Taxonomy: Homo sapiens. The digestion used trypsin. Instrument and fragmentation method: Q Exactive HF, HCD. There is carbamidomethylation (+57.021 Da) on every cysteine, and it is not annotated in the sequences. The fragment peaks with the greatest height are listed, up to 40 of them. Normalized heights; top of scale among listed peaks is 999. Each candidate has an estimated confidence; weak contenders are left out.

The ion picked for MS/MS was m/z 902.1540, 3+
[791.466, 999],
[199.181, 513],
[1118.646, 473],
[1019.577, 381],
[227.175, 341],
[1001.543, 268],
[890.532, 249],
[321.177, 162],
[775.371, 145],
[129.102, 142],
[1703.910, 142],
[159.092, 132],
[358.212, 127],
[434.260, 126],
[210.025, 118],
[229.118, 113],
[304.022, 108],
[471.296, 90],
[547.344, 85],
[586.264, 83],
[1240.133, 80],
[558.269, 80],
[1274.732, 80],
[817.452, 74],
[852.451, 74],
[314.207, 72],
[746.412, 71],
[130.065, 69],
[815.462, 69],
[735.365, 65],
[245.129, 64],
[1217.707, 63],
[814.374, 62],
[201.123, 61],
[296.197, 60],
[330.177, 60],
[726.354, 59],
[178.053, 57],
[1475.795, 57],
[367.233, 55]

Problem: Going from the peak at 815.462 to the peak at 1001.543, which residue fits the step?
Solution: The gap amounts to 186.081; the matching residue is tryptophan (W) at residue mass 186.079.

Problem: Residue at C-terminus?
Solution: K, lysine.

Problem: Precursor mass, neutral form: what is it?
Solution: 2703.440 Da = 3 × (m/z − 1.00728).

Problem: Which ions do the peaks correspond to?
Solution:
y3 +SSK 321.177
y4 +L 434.260
y5 +L 547.344
y7 +PF 791.466
y8 +V 890.532
y9 +E 1019.577
y10 +V 1118.646
y11 +V 1217.707
y12 +G 1274.732
y17 1703.910
y17^2+ 852.451
b2 +LL 227.175
b3 +S 314.207
b8 815.462
b9 +W 1001.543
y1-H2O 129.102
b3-H2O 296.197
b4-H2O 367.233
b15-H2O^2+ 735.365
a2 199.181
internal LS 201.123
internal VE 229.118
internal PF 245.129
internal SNK 330.177
internal PFL 358.212
internal PFLL 471.296
immonium W 159.092

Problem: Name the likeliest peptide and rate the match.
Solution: LLSATSNKWPMGGSGVVEVPFLLSSK - near certain, 99%

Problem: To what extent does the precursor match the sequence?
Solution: That is an error of +3.5 ppm, since the calculated m/z is 902.1508.